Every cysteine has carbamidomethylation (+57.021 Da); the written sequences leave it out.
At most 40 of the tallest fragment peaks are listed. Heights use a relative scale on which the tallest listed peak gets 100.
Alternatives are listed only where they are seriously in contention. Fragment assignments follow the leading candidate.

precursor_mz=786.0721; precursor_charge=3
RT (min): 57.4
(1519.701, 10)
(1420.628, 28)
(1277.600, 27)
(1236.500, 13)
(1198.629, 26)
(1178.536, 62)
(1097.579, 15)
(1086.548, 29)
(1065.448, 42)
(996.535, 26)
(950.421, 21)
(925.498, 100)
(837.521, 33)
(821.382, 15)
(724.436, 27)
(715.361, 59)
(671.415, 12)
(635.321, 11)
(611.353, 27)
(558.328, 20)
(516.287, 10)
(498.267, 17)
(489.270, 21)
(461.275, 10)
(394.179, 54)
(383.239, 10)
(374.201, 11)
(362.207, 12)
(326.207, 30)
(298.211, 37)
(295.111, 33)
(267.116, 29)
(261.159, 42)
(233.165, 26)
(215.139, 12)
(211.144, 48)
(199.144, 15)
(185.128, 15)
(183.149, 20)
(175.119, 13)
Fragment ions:
837.521  y7+
1086.548  y18++
1420.628  b12+
724.436  y6+
611.353  y5+
498.267  y4+
185.128  b2+
1519.701  b13+
383.239  y3+
Peptide call: AIDFSRLEEEDDVLLLDHVK (good, 90%)
PTMs: none; Molecular formula: C104H166N26O36; Monoisotopic mass: 2355.1958 Da; Precursor mass error: -0.6 ppm; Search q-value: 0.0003; Order taken from the database: A1-I2, D3-D12, H18-K20
Looks chimeric with: M[Oxidation]FVLDEADEMLSR, 2+, precursor 786.36. Ions: y1+ 175.119, b2+ 295.111, b3+ 394.179, y5+ 635.321, y7+ 821.382, y8+ 950.421, y9+ 1065.448, y10+ 1178.536, y11+ 1277.600

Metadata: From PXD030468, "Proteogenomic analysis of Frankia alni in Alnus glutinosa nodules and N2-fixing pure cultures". Proteogenomic comparison of the nitrogen-fixing actinobacterium Frankia alni in symbiosis (Alnus glutinosa root nodules, 21 days after inoculation) with nitrogen-replete pure cultures grown on propionate and ammonium. Proteins were quantified by spectral counting to find those more or less abundant in nodules. Conditions of this sample: organism: Frankia alni; strain: ACN14a. Enzymatic digestion was performed using trypsin. Mass spectrometer used: Q Exactive HF.